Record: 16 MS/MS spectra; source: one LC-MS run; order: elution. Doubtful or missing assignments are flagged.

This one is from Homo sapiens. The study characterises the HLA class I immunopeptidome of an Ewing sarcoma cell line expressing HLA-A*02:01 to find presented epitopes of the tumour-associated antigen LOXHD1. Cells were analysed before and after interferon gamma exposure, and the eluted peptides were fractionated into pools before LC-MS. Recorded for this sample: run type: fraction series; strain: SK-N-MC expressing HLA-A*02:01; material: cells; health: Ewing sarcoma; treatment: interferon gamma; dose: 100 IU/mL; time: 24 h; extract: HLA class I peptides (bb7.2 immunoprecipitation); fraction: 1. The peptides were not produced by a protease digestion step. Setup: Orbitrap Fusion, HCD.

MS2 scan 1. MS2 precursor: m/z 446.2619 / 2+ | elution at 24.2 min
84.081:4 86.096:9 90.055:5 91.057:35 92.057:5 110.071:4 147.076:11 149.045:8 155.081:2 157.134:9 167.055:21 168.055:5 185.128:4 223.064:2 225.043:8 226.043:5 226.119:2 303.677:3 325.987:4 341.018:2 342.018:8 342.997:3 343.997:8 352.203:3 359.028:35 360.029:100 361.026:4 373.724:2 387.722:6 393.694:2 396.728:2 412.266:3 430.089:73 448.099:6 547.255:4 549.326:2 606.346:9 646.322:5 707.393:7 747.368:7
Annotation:
  86.096 imm(L/I)
  110.071 imm(H)
  157.134 a2
  185.128 b2
  303.677 b6 2+
  352.203 b7 2+
  387.722 b8 2+
  412.266 b4
  549.326 b5
  606.346 b6
  707.393 y7
Matches:
  ALARHGPAV [0.90]
Modified residues: none
Cleavages seen: 6 of 8
Residues the ladder does not order: A1-L2, A3-R4

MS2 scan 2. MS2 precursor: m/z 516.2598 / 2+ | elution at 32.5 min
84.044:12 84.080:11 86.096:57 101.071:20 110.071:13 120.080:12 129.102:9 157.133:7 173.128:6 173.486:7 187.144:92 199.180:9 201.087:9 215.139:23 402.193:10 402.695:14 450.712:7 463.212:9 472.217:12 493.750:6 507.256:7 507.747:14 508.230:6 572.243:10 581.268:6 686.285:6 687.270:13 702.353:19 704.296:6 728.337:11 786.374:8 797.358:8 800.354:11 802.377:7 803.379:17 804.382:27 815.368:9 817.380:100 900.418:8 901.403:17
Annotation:
  84.044 imm(E-H2O)
  86.096 imm(L/I)
  187.144 a2
  215.139 b2
  450.712 b8 2+
  507.256 prec-H2O 2+
  507.747 prec-NH3 2+
  702.353 y6
  786.374 b7
  800.354 y7-NH3
  817.380 y7
  900.418 b8
Matches:
  TLDGRNENL [0.98]
Modified residues: none
Cleavages seen: 4 of 8
Residues the ladder does not order: T1-L2, G4-E7

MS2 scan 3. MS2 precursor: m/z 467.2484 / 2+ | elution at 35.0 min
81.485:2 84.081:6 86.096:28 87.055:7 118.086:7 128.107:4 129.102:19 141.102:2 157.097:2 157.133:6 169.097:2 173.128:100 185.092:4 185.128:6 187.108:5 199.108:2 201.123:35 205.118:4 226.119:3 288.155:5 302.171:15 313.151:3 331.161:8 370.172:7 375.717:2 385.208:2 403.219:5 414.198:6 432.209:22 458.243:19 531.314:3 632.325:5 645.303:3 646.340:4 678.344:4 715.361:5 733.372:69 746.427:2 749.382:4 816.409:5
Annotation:
  84.081 imm(K-NH3)
  86.096 imm(L/I)
  118.086 y1
  157.097 int PS-CO
  173.128 a2
  185.092 int PS
  187.108 y2-H2O
  199.108 int TP
  201.123 b2
  205.118 y2
  288.155 b3
  302.171 y3
  313.151 int SDK-H2O
  331.161 int SDK
  385.208 y4-H2O
  403.219 y4
  432.209 int SDKT
  458.243 prec-H2O 2+
  531.314 y5
  632.325 b6
  646.340 y6
  715.361 y7-H2O
  733.372 y7
  816.409 b8
Matches:
  SLSDKTPSV [0.99]
Modified residues: none
Cleavages seen: 7 of 8
Residues the ladder does not order: S1-L2

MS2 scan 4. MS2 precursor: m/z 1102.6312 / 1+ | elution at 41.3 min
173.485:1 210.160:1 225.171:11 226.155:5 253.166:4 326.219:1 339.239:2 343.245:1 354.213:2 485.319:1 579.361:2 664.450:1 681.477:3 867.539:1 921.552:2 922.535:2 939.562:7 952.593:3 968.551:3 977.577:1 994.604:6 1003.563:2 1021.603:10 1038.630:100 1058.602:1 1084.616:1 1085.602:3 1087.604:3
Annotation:
  343.245 a3
  579.361 b5-NH3
  921.552 b8-CH4SO
  1038.630 prec-CH4SO
  1084.616 prec-H2O
  1085.602 prec-NH3
Matches:
  RLTPKLM(ox)EV [0.60]
  something unlisted [0.40]

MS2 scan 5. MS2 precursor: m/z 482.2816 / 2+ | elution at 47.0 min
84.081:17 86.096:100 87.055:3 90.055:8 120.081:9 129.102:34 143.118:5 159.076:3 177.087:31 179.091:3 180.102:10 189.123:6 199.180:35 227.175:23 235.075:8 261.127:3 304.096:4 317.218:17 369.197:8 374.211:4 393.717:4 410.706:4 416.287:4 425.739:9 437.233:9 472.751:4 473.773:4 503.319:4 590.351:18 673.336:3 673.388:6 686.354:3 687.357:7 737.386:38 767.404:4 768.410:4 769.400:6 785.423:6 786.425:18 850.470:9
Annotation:
  84.081 imm(K-NH3)
  86.096 imm(L/I)
  189.123 y2
  199.180 a2
  227.175 b2
  235.075 int M(ox)S
  261.127 int LM(ox)
  317.218 y3
  369.197 y7 2+
  374.211 b3
  416.287 y4
  425.739 y8 2+
  503.319 y5
  590.351 y6
  673.388 y7-CH4SO
  737.386 y7
  850.470 y8
Matches:
  ILM(ox)SSVKGL [0.99]
Modified residues: oxidation on M3
Cleavages seen: 7 of 8
Residues the ladder does not order: G8-L9

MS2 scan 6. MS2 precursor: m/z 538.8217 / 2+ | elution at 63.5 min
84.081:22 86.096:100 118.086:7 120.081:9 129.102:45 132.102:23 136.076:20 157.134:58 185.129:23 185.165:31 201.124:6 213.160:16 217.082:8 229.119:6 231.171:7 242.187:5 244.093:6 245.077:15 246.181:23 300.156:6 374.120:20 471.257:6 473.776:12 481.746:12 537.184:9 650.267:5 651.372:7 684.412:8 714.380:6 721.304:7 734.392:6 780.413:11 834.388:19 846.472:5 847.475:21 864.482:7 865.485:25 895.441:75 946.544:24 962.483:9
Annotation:
  84.081 imm(K-NH3)
  86.096 imm(L/I)
  132.102 y1
  136.076 imm(Y)
  185.165 a2
  213.160 b2
  231.171 y2
  471.257 int DQKV
  846.472 b7
  864.482 y7
Matches:
  VLDQKVYVI [0.90]
Modified residues: none
Cleavages seen: 3 of 8
Residues the ladder does not order: V1-L2, D3-Y7

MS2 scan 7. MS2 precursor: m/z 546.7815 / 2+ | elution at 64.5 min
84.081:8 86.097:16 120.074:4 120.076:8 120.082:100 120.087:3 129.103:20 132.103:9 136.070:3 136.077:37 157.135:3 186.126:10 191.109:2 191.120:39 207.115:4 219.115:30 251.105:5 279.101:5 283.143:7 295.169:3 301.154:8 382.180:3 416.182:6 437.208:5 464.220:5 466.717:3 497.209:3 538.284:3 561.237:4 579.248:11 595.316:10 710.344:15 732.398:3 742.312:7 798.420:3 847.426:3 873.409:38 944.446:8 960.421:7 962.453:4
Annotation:
  86.097 imm(L/I)
  132.103 y1
  157.135 a2
  301.154 b5-H2O 2+
  732.398 b6
  847.426 b7
  944.446 b8-NH3
Matches:
  ALM(ox)RMLDNL [0.55]
  ALMRM(ox)LDNL [0.35]
The peaks do not settle the modification site.

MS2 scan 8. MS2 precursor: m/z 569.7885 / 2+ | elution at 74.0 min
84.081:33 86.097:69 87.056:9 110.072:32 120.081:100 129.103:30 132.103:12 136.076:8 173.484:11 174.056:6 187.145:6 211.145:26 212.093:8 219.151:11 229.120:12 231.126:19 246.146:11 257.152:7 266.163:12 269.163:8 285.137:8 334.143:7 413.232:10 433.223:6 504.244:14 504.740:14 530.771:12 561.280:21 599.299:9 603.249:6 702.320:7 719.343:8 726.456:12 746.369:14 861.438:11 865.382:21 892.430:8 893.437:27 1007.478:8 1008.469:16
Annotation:
  84.081 imm(K-NH3)
  86.097 imm(L/I)
  87.056 imm(N)
  110.072 imm(H)
  120.081 imm(F)
  132.103 y1
  229.120 y2-NH3
  246.146 y2
  266.163 b2
  285.137 int HF
  334.143 int FGE
  413.232 b3
  504.244 b8 2+
  561.280 prec-NH3 2+
  599.299 b5
  746.369 b6
  893.437 b7
  1007.478 b8
Matches:
  KHFGEFFNL [0.99]
Modified residues: none
Cleavages seen: 6 of 8
Residues the ladder does not order: K1-H2, G4-E5

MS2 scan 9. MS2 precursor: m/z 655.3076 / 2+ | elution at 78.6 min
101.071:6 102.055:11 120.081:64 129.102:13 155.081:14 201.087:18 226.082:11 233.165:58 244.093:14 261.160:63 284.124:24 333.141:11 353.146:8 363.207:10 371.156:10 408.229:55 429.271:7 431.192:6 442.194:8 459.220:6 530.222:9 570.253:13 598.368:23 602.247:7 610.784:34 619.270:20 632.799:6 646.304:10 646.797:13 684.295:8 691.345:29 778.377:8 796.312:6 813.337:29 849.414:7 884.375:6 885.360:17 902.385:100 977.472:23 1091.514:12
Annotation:
  101.071 imm(Q)
  102.055 imm(E)
  120.081 imm(F)
  155.081 int PG
  201.087 y2-H2O
  226.082 int NE-H2O
  233.165 a2
  244.093 int NE
  261.160 b2
  284.124 int PGE
  333.141 y3
  371.156 int PGES
  408.229 b3
  431.192 int FPGE
  442.194 int PGESA
  570.253 int PGESAQ
  602.247 y6-NH3
  619.270 y6
  646.304 prec-H2O 2+
  646.797 prec-NH3 2+
  691.345 b6
  778.377 b7
  849.414 b8
  884.375 y9-H2O
  885.360 y9-NH3
  902.385 y9
  977.472 b9
  1091.514 b10
Matches:
  FLFPGESAQNEA [0.99]
Modified residues: none
Cleavages seen: 7 of 11
Residues the ladder does not order: F1-L2, P4-E6, E11-A12

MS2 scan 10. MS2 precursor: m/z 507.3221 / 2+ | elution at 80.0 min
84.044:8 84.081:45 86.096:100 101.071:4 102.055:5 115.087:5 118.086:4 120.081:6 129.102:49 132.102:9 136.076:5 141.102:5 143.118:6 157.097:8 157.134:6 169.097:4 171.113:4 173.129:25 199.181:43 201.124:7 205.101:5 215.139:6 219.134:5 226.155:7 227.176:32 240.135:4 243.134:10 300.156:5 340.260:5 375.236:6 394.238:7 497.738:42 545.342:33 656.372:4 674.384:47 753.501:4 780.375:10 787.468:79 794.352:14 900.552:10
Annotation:
  84.044 imm(E-H2O)
  86.096 imm(L/I)
  102.055 imm(E)
  132.102 y1
  143.118 int GL-CO
  171.113 int GL
  173.129 int LS-CO
  199.181 a2
  201.124 int LS
  215.139 int LE-CO
  227.176 b2
  243.134 int LE
  300.156 int LEG
  340.260 b3
  375.236 y3
  394.238 y7 2+
  545.342 y5
  656.372 y6-H2O
  674.384 y6
  787.468 y7
  900.552 y8
Matches:
  LLLEGLSRI [0.65]
  LLLEEKRI [0.25]
The fragments do not clearly separate these candidates.

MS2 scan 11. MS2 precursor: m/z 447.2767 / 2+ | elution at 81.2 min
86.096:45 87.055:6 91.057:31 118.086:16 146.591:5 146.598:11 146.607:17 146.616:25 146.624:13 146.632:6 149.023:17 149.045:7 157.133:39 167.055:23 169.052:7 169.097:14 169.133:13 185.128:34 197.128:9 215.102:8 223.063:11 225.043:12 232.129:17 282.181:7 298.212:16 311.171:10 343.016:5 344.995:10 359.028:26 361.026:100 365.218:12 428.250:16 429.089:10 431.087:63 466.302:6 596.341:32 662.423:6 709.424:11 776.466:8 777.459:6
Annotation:
  86.096 imm(L/I)
  87.055 imm(N)
  118.086 y1
  157.133 a2
  185.128 b2
  215.102 y2-NH3
  232.129 y2
  282.181 int LPA
  298.212 b3
  311.171 int PVN
  365.218 int PAPV
  428.250 y4
  466.302 b5
  596.341 y6
  662.423 b7
  709.424 y7
  776.466 b8
Matches:
  AILPAPVNV [0.99]
Modified residues: none
Cleavages seen: 5 of 8
Residues the ladder does not order: A1-I2, P4-A5, P6-V7

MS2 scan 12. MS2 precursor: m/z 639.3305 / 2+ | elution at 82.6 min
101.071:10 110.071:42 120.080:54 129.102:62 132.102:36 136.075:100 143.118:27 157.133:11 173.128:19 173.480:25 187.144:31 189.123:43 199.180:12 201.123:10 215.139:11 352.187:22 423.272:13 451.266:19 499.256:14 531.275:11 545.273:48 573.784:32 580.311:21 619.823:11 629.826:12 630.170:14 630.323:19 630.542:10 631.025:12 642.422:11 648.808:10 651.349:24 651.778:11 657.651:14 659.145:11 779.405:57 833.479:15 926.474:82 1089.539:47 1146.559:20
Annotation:
  101.071 imm(Q)
  110.071 imm(H)
  120.080 imm(F)
  132.102 y1
  136.075 imm(Y)
  173.128 a2
  189.123 y2
  201.123 b2
  352.187 y3
  423.272 a4
  451.266 b4
  499.256 y4
  545.273 b9 2+
  573.784 b10 2+
  580.311 b5
  630.323 prec-H2O 2+
  651.349 b6
  779.405 b7
  926.474 b8
  1089.539 b9
  1146.559 b10
Matches:
  SLLHEAQFYGL [0.99]
Modified residues: none
Cleavages seen: 8 of 10
Residues the ladder does not order: S1-L2, L3-H4

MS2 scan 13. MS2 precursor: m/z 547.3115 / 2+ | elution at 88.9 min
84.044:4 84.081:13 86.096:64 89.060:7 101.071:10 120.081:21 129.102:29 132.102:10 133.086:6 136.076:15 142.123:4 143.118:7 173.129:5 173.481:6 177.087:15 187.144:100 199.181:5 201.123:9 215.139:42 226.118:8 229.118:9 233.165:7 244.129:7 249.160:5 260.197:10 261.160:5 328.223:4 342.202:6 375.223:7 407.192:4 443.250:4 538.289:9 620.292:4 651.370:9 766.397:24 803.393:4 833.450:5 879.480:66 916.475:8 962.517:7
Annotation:
  84.081 imm(K-NH3)
  86.096 imm(L/I)
  132.102 y1
  136.076 imm(Y)
  187.144 a2
  201.123 int LD-CO
  215.139 b2
  229.118 int LD
  244.129 int DK
  260.197 y2
  328.223 b3
  342.202 int LLD
  375.223 y3
  407.192 int YDK
  443.250 b4
  538.289 y4
  651.370 y5
  766.397 y6
  879.480 y7
  962.517 b8
Matches:
  TLLDLYDKI [0.99]
Modified residues: none
Cleavages seen: 7 of 8
Residues the ladder does not order: T1-L2

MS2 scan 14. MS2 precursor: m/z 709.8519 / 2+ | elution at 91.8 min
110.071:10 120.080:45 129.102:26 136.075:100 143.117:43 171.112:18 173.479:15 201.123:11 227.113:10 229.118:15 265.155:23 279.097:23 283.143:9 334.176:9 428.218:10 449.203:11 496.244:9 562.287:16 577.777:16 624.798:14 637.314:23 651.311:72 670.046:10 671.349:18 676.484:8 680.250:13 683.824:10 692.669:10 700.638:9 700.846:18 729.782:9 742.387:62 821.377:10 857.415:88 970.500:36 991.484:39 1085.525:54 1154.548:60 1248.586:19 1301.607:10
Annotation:
  120.080 imm(F)
  136.075 imm(Y)
  143.117 a2
  171.112 b2
  201.123 int DL-CO
  229.118 int DL
  265.155 y2
  279.097 int YD
  334.176 b3
  428.218 y3
  449.203 b4
  496.244 b9 2+
  562.287 b5
  577.777 b10 2+
  624.798 y10 2+
  651.311 b11 2+
  671.349 y5
  700.846 prec-H2O 2+
  742.387 y6
  857.415 y7
  970.500 y8
  991.484 b9
  1085.525 y9
  1154.548 b10
  1248.586 y10
  1301.607 b11
Matches:
  GLYDLDASRYFV [0.99]
Modified residues: none
Cleavages seen: 9 of 11
Residues the ladder does not order: G1-L2, S8-R9

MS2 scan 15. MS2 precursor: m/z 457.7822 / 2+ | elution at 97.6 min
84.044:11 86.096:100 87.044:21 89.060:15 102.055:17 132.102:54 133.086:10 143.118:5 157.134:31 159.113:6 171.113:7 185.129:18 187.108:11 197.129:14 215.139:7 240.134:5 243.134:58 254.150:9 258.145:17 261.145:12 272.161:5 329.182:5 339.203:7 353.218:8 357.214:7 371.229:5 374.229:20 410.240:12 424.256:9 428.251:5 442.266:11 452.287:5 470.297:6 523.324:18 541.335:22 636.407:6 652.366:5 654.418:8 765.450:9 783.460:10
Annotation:
  84.044 imm(E-H2O)
  86.096 imm(L/I)
  102.055 imm(E)
  132.102 y1
  143.118 int VA-CO
  157.134 a2
  159.113 int SV-CO
  171.113 int VA
  185.129 b2
  187.108 int SV
  240.134 int SVA-H2O
  243.134 y2-H2O
  254.150 b3-H2O
  258.145 int SVA
  261.145 y2
  272.161 b3
  353.218 b4-H2O
  357.214 int SVAV
  371.229 b4
  374.229 y3
  424.256 b5-H2O
  442.266 b5
  523.324 b6-H2O
  541.335 b6
  636.407 b7-H2O
  654.418 b7
  765.450 b8-H2O
  783.460 b8
Matches:
  ALSVAVIEL [0.99]
Modified residues: none
Cleavages seen: 7 of 8
Residues the ladder does not order: A1-L2

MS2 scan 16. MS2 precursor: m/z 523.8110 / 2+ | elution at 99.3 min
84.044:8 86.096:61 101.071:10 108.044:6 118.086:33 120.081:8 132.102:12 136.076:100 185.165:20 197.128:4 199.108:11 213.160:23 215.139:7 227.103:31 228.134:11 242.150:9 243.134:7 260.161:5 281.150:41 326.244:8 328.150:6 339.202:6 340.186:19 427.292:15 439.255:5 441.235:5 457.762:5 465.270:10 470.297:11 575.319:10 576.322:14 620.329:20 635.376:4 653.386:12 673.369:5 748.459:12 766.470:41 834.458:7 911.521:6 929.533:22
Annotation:
  84.044 imm(E-H2O)
  86.096 imm(L/I)
  118.086 y1
  136.076 imm(Y)
  185.165 a2
  197.128 int LT-H2O
  199.108 int TP
  213.160 b2
  215.139 int LT
  227.103 int PE
  243.134 int EI
  281.150 y2
  326.244 b3
  328.150 int TPE
  340.186 int PEI
  427.292 b4
  441.235 int LTPE
  620.329 y5
  635.376 b6-H2O
  653.386 b6
  748.459 b7-H2O
  766.470 b7
  834.458 y7
  911.521 b8-H2O
  929.533 b8
Matches:
  VLLTPEIYV [0.99]
Modified residues: none
Cleavages seen: 6 of 8
Residues the ladder does not order: V1-L2, P5-E6